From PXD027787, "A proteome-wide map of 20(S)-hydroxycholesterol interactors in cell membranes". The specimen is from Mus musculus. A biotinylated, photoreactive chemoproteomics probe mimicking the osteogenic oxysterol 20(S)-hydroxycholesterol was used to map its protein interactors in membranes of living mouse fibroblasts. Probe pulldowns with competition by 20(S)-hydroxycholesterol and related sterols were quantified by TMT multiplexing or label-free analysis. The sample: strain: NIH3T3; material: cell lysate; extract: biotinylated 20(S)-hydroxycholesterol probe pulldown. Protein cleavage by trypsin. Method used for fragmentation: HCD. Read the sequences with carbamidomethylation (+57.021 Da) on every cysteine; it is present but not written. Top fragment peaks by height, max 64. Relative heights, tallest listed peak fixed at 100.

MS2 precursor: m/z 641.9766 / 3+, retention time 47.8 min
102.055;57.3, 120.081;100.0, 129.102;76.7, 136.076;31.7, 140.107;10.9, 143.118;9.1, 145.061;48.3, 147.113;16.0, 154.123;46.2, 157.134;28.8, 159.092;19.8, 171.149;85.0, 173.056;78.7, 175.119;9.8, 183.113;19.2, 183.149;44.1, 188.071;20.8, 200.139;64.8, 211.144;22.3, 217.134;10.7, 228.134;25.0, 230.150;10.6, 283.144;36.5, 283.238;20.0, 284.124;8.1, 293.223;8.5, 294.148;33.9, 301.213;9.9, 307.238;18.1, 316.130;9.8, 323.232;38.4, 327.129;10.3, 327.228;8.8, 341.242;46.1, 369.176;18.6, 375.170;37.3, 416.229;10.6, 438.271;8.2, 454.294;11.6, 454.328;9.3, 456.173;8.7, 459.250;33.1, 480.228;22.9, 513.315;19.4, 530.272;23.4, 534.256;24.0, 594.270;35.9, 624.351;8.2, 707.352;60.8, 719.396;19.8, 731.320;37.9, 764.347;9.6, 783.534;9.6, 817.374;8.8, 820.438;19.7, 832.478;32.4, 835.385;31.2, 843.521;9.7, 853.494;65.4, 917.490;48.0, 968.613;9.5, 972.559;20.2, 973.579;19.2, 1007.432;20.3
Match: (+43.01)-EATEKEFEPLLNWM(+15.99)K (highly likely, 90%)
Calculated monoisotopic mass: 1922.9084 Da | Error: -0.2 ppm | Share of listed intensity explained: 49% | Protein: Endoplasmin (Hsp90b1, P08113) | Species: Mus musculus | Neutral mass: 1922.908 Da | Residues whose order the peaks leave open: A2-E6, F7-E8
Explained peaks:
- imm(E), 102.055
- imm(F), 120.081
- y1-H2O+, 129.102
- a1+, 145.061
- y1+, 147.113
- imm(W), 159.092
- b1+, 173.056
- y2-CH4SO+, 230.150
- y2+, 294.148
- b3-H2O+, 327.129
- y3-CH4SO+, 416.229
- internal PLLN, 438.271
- b4-H2O+, 456.173
- y7++, 459.250
- y3+, 480.228
- y4-CH4SO+, 530.272
- internal EKEF, 534.256
- y4+, 594.270
- internal PLLNW, 624.351
- y5+, 707.352
- b6+, 731.320
- y6+, 820.438
- y7-CH4SO+, 853.494
- y7+, 917.490
- b8+, 1007.432